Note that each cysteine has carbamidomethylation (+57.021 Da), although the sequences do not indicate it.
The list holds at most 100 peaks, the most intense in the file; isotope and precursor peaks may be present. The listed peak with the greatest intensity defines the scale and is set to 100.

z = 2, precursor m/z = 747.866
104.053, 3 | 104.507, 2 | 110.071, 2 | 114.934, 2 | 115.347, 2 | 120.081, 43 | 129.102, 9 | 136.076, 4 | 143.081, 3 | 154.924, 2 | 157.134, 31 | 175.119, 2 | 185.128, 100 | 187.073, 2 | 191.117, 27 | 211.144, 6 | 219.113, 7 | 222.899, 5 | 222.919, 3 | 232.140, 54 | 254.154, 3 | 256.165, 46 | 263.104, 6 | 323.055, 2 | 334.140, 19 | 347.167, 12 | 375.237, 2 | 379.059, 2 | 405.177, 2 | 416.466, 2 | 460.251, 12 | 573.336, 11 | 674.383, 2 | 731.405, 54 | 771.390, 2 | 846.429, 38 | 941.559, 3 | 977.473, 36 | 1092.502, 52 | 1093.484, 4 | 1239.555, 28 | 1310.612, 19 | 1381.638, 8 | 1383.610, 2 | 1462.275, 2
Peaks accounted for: 104.053 imm M, 120.081 imm F, 143.081 internal AA, 157.134 a2, 175.119 y1, 185.128 b2, 191.117 internal AF-CO, 219.113 internal AF, 232.140 y2, 256.165 b3, 263.104 internal FD, 334.140 internal AFD, 347.167 y3, 405.177 internal AAFD, 460.251 y4, 573.336 y5, 674.383 y6, 731.405 y7, 846.429 y8, 977.473 y9, 1092.502 y10, 1310.612 y12, 1381.638 y13
Candidate sequences:
1) LAAFDMDGTLLDGR | 0.99
Modified residues: none; Elemental formula: C64H103N17O22S; Calculated monoisotopic mass: 1493.7184 Da; Observed mass: 1493.717 Da; Stretches of unproven order: none

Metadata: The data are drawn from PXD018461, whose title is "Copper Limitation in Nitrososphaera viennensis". Origin (species): Nitrososphaera viennensis EN76. Enzymatic digestion was performed using trypsin. MS instrument: Q Exactive Plus. Fragment m/z values are singly charged equivalents where a charge could be assigned, and as recorded otherwise.